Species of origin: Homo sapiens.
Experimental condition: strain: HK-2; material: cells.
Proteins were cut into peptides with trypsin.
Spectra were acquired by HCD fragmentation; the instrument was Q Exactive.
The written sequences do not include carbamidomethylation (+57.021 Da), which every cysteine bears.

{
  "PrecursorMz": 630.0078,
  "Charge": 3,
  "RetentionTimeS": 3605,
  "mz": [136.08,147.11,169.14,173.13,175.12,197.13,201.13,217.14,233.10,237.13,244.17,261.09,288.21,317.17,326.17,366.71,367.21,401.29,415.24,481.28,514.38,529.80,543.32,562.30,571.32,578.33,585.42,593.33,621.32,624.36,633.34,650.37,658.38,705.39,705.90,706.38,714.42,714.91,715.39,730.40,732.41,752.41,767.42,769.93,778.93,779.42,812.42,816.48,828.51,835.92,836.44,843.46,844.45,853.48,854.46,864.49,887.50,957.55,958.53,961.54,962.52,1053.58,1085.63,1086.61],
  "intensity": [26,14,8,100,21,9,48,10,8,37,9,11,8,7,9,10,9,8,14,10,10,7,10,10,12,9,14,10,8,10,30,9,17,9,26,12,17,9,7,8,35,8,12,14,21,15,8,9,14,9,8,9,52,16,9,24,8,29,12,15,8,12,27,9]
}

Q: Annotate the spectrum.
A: 173.13 a2, 175.12 y1, 201.13 b2, 288.21 y2, 401.29 y3, 514.38 y4, 543.32 y9^2, 585.42 y5, 650.37 y11^2, 705.39 y12-18^2, 705.90 y12-17^2, 769.93 y13-18^2, 778.93 y13^2, 828.51 y7, 835.92 y14-17^2, 844.45 y14^2, 957.55 y8, 1085.63 y9

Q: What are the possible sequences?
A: SLMEQDVKENEALLLR
Probability: 0.99

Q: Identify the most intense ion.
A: m/z 173.13 = a2; the first 2 residues (SL), charge 1+, minus CO.

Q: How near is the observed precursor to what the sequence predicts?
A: The calculated value is m/z 629.9997, and the resulting error is +12.9 ppm.

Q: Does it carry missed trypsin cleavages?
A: 1, located after K8.

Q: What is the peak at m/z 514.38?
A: The ion at m/z 514.38 is y4, corresponding to the last 4 residues (LLLR), charge 1+.